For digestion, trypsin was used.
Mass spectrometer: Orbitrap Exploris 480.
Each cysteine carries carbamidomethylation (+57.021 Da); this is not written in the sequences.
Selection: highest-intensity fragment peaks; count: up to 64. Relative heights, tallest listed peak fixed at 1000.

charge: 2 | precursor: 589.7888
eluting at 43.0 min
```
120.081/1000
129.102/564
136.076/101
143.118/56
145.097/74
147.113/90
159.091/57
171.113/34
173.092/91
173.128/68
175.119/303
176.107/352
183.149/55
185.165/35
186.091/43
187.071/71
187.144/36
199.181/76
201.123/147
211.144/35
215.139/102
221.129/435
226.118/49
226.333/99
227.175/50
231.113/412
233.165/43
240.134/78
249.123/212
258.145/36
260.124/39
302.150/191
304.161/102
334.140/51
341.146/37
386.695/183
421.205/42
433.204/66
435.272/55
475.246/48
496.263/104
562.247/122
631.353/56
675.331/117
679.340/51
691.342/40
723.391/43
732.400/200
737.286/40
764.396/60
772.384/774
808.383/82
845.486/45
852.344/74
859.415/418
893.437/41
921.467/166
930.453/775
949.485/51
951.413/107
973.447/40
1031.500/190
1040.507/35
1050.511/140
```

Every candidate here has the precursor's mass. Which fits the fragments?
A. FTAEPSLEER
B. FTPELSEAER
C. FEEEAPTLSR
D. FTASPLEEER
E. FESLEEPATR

Which one? D, FTASPLEEER.

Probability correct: 99%
Assignments:
* 175.119 = y1
* 304.161 = y2
* 433.204 = y3
* 562.247 = y4
* 675.331 = y5
* 772.384 = y6
* 386.695 = y6^2
* 859.415 = y7
* 930.453 = y8
* 1031.500 = y9
* 249.123 = b2
* 421.205 = y7-18^2
* 231.113 = b2-18
* 302.150 = b3-18
* 221.129 = a2
* 145.097 = int TA-28
* 173.092 = int TA
* 183.149 = int PL-28
* 211.144 = int PL
* 260.124 = int TAS
* 120.081 = F immonium